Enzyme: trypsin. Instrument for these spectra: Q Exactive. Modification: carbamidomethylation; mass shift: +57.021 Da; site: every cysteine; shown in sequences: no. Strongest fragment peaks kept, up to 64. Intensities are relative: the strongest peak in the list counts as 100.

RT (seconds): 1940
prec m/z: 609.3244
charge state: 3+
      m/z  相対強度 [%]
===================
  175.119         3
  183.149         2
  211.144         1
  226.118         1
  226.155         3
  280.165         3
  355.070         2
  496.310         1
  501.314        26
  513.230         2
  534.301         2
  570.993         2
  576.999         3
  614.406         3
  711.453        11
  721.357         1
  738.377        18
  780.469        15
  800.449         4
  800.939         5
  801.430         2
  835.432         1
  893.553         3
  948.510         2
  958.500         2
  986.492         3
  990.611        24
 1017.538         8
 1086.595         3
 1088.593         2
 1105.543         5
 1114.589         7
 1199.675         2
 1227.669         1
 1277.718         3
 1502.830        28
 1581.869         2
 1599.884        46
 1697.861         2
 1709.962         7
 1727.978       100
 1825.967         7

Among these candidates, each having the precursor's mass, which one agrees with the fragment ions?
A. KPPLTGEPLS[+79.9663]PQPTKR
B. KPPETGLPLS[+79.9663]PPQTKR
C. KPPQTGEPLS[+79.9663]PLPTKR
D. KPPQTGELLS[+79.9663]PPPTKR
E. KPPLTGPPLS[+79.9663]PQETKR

C fits best.

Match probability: 99%
Peak labels:
y1	175.12
int. PL-CO	183.15
int. PL	211.14
int. PQ	226.12
b2	226.16
y4	501.31
int. PQTGE	513.23
b5-H2O	534.30
y6	711.45
b7-NH3	721.36
b7	738.38
y7-H3PO4	780.47
y15-H3PO4++	800.45
b8	835.43
y8-H3PO4	893.55
b9	948.51
y9-H3PO4	990.61
b10-H3PO4	1017.54
y9	1088.59
b11-H3PO4	1114.59
b12-H3PO4	1227.67
y12-H3PO4	1277.72
y14-H3PO4	1502.83
y15-H3PO4	1599.88
y15	1697.86
precursor	1825.97